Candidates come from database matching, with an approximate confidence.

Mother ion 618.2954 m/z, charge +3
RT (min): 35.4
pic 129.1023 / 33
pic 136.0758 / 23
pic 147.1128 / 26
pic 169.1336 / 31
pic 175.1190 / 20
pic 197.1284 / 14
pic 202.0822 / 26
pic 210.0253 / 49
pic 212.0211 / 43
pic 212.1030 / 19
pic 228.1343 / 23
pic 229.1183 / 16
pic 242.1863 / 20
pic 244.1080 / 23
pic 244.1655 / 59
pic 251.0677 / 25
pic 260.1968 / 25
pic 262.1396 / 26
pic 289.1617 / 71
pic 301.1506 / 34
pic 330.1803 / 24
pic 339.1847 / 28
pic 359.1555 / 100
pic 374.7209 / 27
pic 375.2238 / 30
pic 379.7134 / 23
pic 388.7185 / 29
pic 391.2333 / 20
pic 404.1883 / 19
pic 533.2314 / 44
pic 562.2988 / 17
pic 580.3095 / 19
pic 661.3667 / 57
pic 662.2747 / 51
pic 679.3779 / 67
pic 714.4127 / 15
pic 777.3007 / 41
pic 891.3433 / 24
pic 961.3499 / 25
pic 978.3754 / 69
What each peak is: y1 175.12, y2 289.16, y3 404.19, y4 533.23, y5 662.27, y6 777.30, y7 891.34, y8 978.38, b5 580.31, b6 679.38, b7(2+) 388.72, y8-17 961.35, b5-18 562.30, b6-18 661.37, b7-18(2+) 379.71, internal VP-28 169.13, internal VP 197.13, internal SN 202.08, internal VSN 301.15
Call: LLHESVPVSNDEEDNR
Reliability: 99%
Modifications: none | Elemental formula: C76H121N23O31 | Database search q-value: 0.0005 | Protein: serine--tRNA ligase (PLOB_00046572, A0ABN8PTH4) | Position in protein: 169-184 | Taxon: Porites lobata | Observed mass: 1851.864 Da

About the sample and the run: organism=Porites lobata. Sample conditions: material: coral fragment; extract: host S9 post-mitochondrial protein fraction, tryptic digest. Digestion: trypsin. For these measurements the instrument was Q Exactive and fragmentation was done by HCD.